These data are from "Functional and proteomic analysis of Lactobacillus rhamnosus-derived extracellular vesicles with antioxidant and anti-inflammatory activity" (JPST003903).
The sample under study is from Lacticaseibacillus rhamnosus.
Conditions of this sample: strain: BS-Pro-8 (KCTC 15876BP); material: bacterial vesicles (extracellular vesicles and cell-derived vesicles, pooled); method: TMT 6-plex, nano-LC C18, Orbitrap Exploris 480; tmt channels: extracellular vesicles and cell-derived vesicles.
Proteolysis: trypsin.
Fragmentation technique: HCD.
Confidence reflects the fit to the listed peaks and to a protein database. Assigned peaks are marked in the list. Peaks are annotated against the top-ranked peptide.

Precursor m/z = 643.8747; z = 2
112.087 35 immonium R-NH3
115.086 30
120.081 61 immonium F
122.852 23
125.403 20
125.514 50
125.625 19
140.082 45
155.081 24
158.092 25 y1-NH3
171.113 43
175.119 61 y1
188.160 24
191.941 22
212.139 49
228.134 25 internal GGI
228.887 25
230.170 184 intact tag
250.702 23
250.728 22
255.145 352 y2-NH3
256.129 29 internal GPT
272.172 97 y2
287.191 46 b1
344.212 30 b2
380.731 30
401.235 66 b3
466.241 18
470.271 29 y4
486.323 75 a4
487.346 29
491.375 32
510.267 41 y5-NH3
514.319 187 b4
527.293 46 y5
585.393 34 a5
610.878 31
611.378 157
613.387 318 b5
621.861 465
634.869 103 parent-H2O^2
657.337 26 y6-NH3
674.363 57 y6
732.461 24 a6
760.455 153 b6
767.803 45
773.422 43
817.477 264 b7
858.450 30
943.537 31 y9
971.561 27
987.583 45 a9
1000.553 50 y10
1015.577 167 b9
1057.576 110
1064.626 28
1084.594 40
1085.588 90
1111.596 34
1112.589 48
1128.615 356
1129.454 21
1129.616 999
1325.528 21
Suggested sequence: [TMT6plex]-GGGIVFGPTPR - firm
Mods: a TMT 6/10/11-plex tag on the N-terminus | Theoretical neutral mass: 1285.7346 Da | Error: +0.2 ppm | Source protein: Large ribosomal subunit protein uL4 (rplD, A0A2A5L2Z6) | Location: 85-95 | Species: Lacticaseibacillus rhamnosus | Neutral mass: 1285.735 Da | Residues the ladder does not order: P8-T9